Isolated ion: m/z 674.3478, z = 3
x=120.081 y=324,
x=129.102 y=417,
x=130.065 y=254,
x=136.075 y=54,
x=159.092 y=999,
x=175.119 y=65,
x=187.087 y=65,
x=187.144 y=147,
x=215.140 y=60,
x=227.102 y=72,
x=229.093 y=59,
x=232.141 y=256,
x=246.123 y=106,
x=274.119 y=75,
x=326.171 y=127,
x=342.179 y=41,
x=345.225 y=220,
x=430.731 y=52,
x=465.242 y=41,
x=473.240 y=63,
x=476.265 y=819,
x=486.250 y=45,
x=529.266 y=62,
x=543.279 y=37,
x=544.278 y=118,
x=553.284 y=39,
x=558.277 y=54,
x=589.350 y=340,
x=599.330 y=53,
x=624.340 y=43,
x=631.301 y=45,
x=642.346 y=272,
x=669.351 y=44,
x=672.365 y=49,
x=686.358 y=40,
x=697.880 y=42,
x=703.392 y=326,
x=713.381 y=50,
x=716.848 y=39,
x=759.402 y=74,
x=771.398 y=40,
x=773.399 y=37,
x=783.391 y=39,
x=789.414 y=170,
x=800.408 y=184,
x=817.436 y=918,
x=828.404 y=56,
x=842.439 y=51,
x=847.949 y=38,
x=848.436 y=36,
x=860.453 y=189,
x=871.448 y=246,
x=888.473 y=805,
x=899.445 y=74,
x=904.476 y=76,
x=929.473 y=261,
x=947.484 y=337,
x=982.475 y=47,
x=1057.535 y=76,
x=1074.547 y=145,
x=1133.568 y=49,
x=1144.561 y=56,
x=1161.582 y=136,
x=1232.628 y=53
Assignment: STKPEVFASWANNIMLGR
P(correct): 99%
Mods: none
Formula: C90H141N25O26S
Monoisotopic mass: 2020.0200 Da
Precursor mass error: +0.8 ppm
Matched intensity: 72%
Cleavages seen: 13 of 17
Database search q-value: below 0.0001
Species: Cellulophaga lytica
Observed mass: 2020.022 Da
Marked peaks: 817.436: y7 | 476.265: y4 | 888.473: y8 | 589.350: y5 | 947.484: b9 | 703.392: y6 | 120.081: imm(F) | 642.346: b6 | 929.473: b9-H2O | 232.141: y2 | 871.448: y8-NH3 | 345.225: y3 | 860.453: b8 | 800.408: y7-NH3 | 789.414: b7 | 1074.547: y9 | 1161.582: y10 | 326.171: internal-PEV | 544.278: internal-PEVFA | 246.123: internal-SW-CO | 1057.535: y9-NH3 | 274.119: internal-SW | 227.102: internal-PE | 175.119: y1 | 473.240: internal-PEVF | 529.266: y9-NH3^2+ | 229.093: internal-NN | 1144.561: y10-NH3 | 558.277: b10-H2O^2+ | 1232.628: y11 | 430.731: b8^2+ | 842.439: b8-H2O | 1133.568: b10 | 624.340: b6-H2O | 465.242: b9-H2O^2+ | 342.179: internal-NNI | 771.398: b7-H2O | 716.848: b13^2+ | 543.279: b5

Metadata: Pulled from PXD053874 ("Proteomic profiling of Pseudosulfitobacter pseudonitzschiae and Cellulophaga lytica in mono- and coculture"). Species in the dataset: Cellulophaga lytica and Pseudosulfitobacter pseudonitzschiae. Sample conditions: material: cells from agar colonies; medium: RMAR agar (1.2% agar). The digesting enzyme was trypsin. Recorded with HCD fragmentation (instrument: Orbitrap Exploris 480).